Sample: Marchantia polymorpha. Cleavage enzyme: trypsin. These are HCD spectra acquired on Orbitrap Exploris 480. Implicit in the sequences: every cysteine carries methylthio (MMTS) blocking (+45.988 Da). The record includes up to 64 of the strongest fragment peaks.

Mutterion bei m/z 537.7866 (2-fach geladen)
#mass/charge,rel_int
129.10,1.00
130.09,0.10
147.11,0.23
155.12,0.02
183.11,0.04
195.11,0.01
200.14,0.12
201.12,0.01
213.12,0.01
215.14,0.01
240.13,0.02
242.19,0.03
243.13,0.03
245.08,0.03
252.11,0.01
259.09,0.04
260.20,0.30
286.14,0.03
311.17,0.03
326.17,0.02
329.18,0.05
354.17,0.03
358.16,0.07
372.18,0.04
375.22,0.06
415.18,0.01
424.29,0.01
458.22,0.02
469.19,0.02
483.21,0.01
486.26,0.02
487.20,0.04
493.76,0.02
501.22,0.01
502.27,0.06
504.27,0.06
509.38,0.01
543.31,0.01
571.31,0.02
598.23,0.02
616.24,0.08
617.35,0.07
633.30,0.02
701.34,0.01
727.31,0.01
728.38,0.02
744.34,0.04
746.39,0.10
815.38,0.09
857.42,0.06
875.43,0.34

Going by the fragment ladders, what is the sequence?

Charge 2+ and m/z 537.7866 put the neutral mass of the precursor at 1073.559 Da.

Reading the y ions from the C-terminus, with water plus a proton (19.018) as the start:
y1 147.11: +128.09 = K
y2 260.20: +113.09 = L/I
y3 375.22: +115.02 = D
y4 504.27: +129.05 = E
y5 617.35: +113.08 = L/I
y6 746.39: +129.04 = E
y7 875.43: +129.04 = E
From the last y ion to the whole peptide (MH+): 199.14 = tentatively A + K, order unknown

b series from the N-terminal end, starting value H+ (1.007):
b2 200.14: +199.13 = tentatively A + K, order unknown
b3 329.18: +129.04 = E
b4 458.22: +129.04 = E
b5 571.31: +113.09 = L/I
b7 815.38: +244.07 = tentatively D + E, or M(+15.99) + P, order unknown
(MH+ - H2O) less the final b ion: 241.18 = tentatively K + L/I, order unknown

Sequence with mass gaps: [199.13]EELEDLK. Any L could be I.

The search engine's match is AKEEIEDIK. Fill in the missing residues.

Gap 199.13 -> AK (199.132)
The peptide's calculated mass is 1073.560 Da.

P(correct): 99%
Identified fragments:
m/z 129.10: y1-H2O
m/z 130.09: y1-NH3
m/z 147.11: y1
m/z 183.11: b2-NH3
m/z 200.14: b2
m/z 215.14: int. EI-CO
m/z 242.19: y2-H2O
m/z 243.13: int. EI
m/z 245.08: int. ED
m/z 259.09: int. EE
m/z 260.20: y2
m/z 311.17: b3-H2O
m/z 329.18: b3
m/z 354.17: int. EEI-H2O
m/z 358.16: int. IED
m/z 372.18: int. EEI
m/z 375.22: y3
m/z 458.22: b4
m/z 486.26: y4-H2O
m/z 487.20: int. EIED
m/z 493.76: y8-NH3++
m/z 501.22: int. EEIE
m/z 502.27: y8++
m/z 504.27: y4
m/z 543.31: a5
m/z 571.31: b5
m/z 617.35: y5
m/z 728.38: y6-H2O
m/z 746.39: y6
m/z 815.38: b7
m/z 857.42: y7-H2O
m/z 875.43: y7